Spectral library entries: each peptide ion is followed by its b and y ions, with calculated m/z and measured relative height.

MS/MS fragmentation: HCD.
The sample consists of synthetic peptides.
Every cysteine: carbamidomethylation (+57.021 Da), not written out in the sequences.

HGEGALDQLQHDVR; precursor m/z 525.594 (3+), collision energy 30
175.119 ... 80 y1; 195.088 ... 58 b2; 263.640 ... 57 y4^2; 274.187 ... 455 y2
340.654 ... 57 b7^2; 384.212 ... 47 y6^2; 389.214 ... 95 y3; 452.189 ... 114 b5
526.273 ... 999 y4; 565.273 ... 99 b6; 626.326 ... 62 y11^2; 651.297 ... 272 b12^2
654.332 ... 222 y5; 680.300 ... 182 b7; 700.831 ... 73 b13^2; 719.358 ... 154 y13^2
767.416 ... 95 y6; 808.358 ... 194 b8; 921.442 ... 62 b9; 1049.501 ... 64 b10

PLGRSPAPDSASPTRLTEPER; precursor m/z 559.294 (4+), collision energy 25
175.119 ... 86 y1; 211.144 ... 114 b2; 340.198 ... 396 b7^2; 366.868 ... 22 y9^3
388.724 ... 44 b8^2; 401.214 ... 79 y3; 446.238 ... 177 b9^2; 489.754 ... 79 b10^2
519.262 ... 999 y14^3; 525.272 ... 65 b11^2; 549.799 ... 181 y9^2; 568.788 ... 62 b12^2
575.292 ... 25 y16^3; 593.315 ... 212 y10^2; 611.987 ... 40 b18^3; 628.833 ... 131 y11^2
672.349 ... 357 y12^2; 675.343 ... 996 y19^3; 679.389 ... 432 b7; 713.038 ... 607 y20^3
729.863 ... 270 y13^2; 778.389 ... 422 y14^2; 813.908 ... 33 y15^2

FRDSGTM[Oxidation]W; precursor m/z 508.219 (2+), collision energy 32
205.097 ... 567 y1; 304.177 ... 56 b2; 332.656 ... 21 b6^2; 352.133 ... 165 y2
406.174 ... 47 b7^2; 419.204 ... 63 b3; 506.236 ... 60 b4; 563.257 ... 154 b5
664.305 ... 589 b6; 811.340 ... 999 b7

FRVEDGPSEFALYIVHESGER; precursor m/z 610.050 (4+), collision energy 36
175.119 ... 244 y1; 304.177 ... 98 b2; 357.662 ... 362 y6^2; 361.183 ... 54 y3
407.196 ... 279 y7^2; 448.215 ... 336 y4; 463.738 ... 118 y8^2; 532.288 ... 102 b4
545.270 ... 367 y9^2; 577.258 ... 410 y5; 601.812 ... 189 y10^2; 637.330 ... 227 y11^2
647.315 ... 588 b5; 704.336 ... 879 b6; 710.865 ... 60 y12^2; 714.317 ... 999 y6
813.385 ... 933 y7; 888.421 ... 123 b8; 926.469 ... 465 y8; 1017.464 ... 414 b9
1089.532 ... 318 y9; 1202.616 ... 92 y10; 1235.569 ... 49 b11; 1273.654 ... 84 y11